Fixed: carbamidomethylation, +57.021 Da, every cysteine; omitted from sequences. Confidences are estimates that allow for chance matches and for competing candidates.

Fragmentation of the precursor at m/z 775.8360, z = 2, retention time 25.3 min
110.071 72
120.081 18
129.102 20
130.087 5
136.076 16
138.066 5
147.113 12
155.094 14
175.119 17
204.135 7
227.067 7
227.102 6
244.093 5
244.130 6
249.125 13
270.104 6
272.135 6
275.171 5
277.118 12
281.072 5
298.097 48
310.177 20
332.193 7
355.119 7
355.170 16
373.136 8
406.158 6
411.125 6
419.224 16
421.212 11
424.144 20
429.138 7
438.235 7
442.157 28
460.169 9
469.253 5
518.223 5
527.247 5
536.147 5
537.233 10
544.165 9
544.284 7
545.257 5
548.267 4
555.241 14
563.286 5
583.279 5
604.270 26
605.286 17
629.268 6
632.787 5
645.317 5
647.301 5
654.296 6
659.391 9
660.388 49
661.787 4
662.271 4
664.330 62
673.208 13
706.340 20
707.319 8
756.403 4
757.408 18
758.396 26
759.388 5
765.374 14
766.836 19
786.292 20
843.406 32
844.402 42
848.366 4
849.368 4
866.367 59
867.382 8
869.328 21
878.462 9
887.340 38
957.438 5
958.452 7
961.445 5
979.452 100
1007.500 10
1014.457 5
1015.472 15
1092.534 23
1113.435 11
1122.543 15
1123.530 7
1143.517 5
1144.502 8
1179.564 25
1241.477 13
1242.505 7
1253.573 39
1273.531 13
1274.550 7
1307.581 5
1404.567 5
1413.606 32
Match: HCMDELTPEQYK [near certain, 99%]
PTMs: only the fixed ones; Theoretical neutral mass: 1549.6541 Da; Precursor error: +2.1 ppm; Intensity explained: 38%; Backbone bonds with an ion: 10 of 11; Protein: Chondroitin sulfate N-acetylgalactosaminyltransferase 1 (Csgalnact1, Q8BJQ9); Protein's organism: Mus musculus; Precursor neutral mass: 1549.657 Da; Stretches of unproven order: P8-E9
What each peak is: 110.071 (imm. H) | 129.102 (y1-H2O) | 130.087 (y1-NH3) | 136.076 (imm. Y) | 147.113 (y1) | 270.104 (a2) | 298.097 (b2) | 310.177 (y2) | 411.125 (b3-H2O) | 421.212 (y3-NH3) | 429.138 (b3) | 438.235 (y3) | 518.223 (int PEQY) | 536.147 (int CMDE) | 544.165 (b4) | 647.301 (y5-NH3) | 664.330 (y5) | 673.208 (b5) | 765.374 (y6) | 766.836 (precursor-H2O(2+)) | 786.292 (b6) | 869.328 (b7-H2O) | 878.462 (y7) | 887.340 (b7) | 1007.500 (y8) | 1113.435 (b9) | 1122.543 (y9) | 1253.573 (y10) | 1404.567 (b11) | 1413.606 (y11)

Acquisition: Sample species: Mus musculus. The sample: material: primary myoblasts; genotype: floxed control (Tnf flox); time: 2 days differentiation; extract: nuclear protein fraction. Proteins were proteolysed with trypsin. Setup: Orbitrap Exploris 480, HCD.